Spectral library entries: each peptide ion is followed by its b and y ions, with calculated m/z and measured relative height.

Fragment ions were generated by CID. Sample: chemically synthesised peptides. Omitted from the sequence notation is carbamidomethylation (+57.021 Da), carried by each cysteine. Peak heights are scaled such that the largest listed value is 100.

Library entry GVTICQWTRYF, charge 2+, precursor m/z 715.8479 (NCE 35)
```text
(1274.599 2) "y9"
(1265.609 4) "b10"
(1173.551 4) "y8"
(1102.546 51) "b9"
(1060.467 15) "y7"
(946.445 13) "b8"
(900.436 8) "y6"
(845.397 9) "b7"
(772.378 13) "y5"
(687.337 77) "y10++"
(659.318 13) "b6"
(637.803 24) "y9++"
(633.308 100) "b10++"
(587.279 12) "y8++"
(586.298 30) "y4"
(551.777 73) "b9++"
(531.260 7) "b5"
(530.737 8) "y7++"
(485.251 31) "y3"
(371.229 2) "b4"
(329.150 30) "y2"
(258.145 5) "b3"
```

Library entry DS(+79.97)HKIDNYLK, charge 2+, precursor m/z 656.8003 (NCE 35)
```text
(1166.488 4) "b9"
(1053.404 2) "b8"
(893.509 11) "y7"
(776.297 6) "b6"
(765.414 15) "y6"
(599.287 100) "y9++"
(583.748 5) "b9++"
(548.186 7) "b4"
(537.303 21) "y4"
(527.206 3) "b8++"
(515.788 34) "y8++"
(445.674 3) "b7++"
(423.260 2) "y3"
(260.197 6) "y2"
```

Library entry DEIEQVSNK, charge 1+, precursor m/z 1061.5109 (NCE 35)
```text
(946.484 100) "y8"
(915.405 9) "b8"
(817.441 87) "y7"
(801.362 26) "b7"
(714.330 98) "b6"
(704.357 51) "y6"
(615.262 47) "b5"
(575.315 54) "y5"
(487.203 31) "b4"
(447.256 42) "y4"
(358.161 18) "b3"
(348.188 25) "y3"
```

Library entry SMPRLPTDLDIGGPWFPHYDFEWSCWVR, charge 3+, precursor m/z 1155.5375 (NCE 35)
```text
(1828.790 9) "y13"
(1783.884 41) "b16"
(1681.722 100) "y12"
(1645.747 9) "b27++"
(1636.815 14) "b15"
(1623.766 3) "y26++"
(1596.213 1) "b26++"
(1584.669 17) "y11"
(1503.173 5) "b25++"
(1497.189 7) "y24++"
(1450.736 5) "b14"
(1447.610 47) "y10"
(1440.647 10) "y23++"
(1423.158 3) "b24++"
(1392.121 5) "y22++"
(1379.642 5) "b23++"
(1353.683 28) "b13"
(1341.597 4) "y21++"
(1296.662 15) "b12"
(1286.602 28) "b22++"
(1284.547 94) "y9"
(1239.640 17) "b11"
(1227.542 8) "y19++"
(1222.081 7) "b21++"
(1169.520 44) "y8"
(1126.556 72) "b10"
(1113.486 27) "y17++"
(1091.033 24) "b19++"
(1084.975 21) "y16++"
(1056.465 24) "y15++"
(1022.451 15) "y7"
(1011.529 9) "b9"
(1009.501 19) "b18++"
(1007.938 4) "y14++"
(940.972 3) "b17++"
(914.899 17) "y13++"
(898.445 63) "b8"
(893.409 29) "y6"
(892.445 12) "b16++"
(841.364 55) "y12++"
(818.911 5) "b15++"
(792.838 28) "y11++"
(783.418 3) "b7"
(725.872 3) "b14++"
(707.329 13) "y5"
(682.370 2) "b6"
(677.345 3) "b13++"
(642.777 1) "y9++"
(620.297 5) "y4"
(585.318 4) "b5"
(563.782 1) "b10++"
(506.268 1) "b9++"
(472.234 4) "b4"
(460.267 2) "y3"
```